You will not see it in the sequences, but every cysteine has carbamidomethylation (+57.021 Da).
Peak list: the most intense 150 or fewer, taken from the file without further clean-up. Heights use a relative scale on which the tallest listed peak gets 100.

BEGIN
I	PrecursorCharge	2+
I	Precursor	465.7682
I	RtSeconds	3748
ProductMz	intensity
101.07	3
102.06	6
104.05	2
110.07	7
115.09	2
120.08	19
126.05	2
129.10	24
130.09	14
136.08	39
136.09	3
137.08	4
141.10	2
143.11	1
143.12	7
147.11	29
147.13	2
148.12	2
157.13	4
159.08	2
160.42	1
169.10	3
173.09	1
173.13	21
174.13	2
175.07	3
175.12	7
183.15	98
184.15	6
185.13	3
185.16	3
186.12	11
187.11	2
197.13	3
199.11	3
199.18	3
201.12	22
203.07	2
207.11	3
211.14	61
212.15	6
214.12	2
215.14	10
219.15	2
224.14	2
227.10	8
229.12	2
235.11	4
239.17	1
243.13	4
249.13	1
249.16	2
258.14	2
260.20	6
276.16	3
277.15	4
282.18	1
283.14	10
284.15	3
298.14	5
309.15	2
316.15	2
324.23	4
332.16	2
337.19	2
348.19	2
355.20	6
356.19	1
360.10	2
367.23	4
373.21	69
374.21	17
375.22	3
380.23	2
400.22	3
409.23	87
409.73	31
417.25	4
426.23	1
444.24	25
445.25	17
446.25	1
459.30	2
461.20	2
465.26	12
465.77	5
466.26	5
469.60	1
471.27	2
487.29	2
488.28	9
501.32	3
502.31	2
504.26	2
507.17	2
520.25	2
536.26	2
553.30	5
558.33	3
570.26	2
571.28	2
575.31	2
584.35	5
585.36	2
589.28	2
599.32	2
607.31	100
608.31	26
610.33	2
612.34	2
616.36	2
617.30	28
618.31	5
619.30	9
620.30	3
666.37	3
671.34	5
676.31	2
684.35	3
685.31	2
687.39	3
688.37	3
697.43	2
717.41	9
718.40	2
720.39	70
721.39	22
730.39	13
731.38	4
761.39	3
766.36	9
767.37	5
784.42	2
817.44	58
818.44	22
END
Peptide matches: {"LPIYAPEK": "firm"}
PTMs: none
Molecular formula: C45H71N9O12
Monoisotopic mass: 929.5222 Da
Error: -0.4 ppm
Matched intensity: 70%
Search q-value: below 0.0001
Precursor neutral mass: 929.522 Da
Stretches of unproven order: none
Assigned peaks: 147.11 [y1] | 276.16 [y2] | 373.21 [y3] | 444.24 [y4] | 607.31 [y5] | 720.39 [y6] | 817.44 [y7] | 409.23 [y7²⁺] | 211.14 [b2] | 324.23 [b3] | 487.29 [b4] | 558.33 [b5] | 784.42 [b7] | 129.10 [y1-H2O] | 130.09 [y1-NH3] | 258.14 [y2-H2O] | 355.20 [y3-H2O] | 400.22 [y7-H2O²⁺] | 183.15 [a2] | 465.77 [precursor²⁺] | 141.10 [int AP-CO] | 169.10 [int AP] | 199.11 [int PE-CO] | 207.11 [int YA-CO] | 227.10 [int PE] | 235.11 [int YA] | 249.16 [int IY-CO] | 277.15 [int IY] | 298.14 [int APE] | 332.16 [int YAP] | 348.19 [int IYA] | 374.21 [int PIY] | 445.25 [int PIYA] | 461.20 [int YAPE] | 671.34 [int PIYAPE] | 102.06 [immonium E] | 136.08 [immonium Y] | 137.08 [immonium Y isotope] | 148.12 [y1 isotope] | 184.15 [a2 isotope] | 212.15 [b2 isotope] | 409.73 [y7²⁺ isotope] | 608.31 [y5 isotope] | 721.39 [y6 isotope] | 818.44 [y7 isotope]

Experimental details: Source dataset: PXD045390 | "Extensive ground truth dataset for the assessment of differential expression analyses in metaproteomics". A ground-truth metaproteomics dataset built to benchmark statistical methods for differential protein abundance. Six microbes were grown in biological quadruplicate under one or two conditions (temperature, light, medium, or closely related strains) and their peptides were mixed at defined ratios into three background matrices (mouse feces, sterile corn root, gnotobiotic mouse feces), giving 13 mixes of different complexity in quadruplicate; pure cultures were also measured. The peptides result from digestion with trypsin. Instrument: Orbitrap Exploris 480, HCD.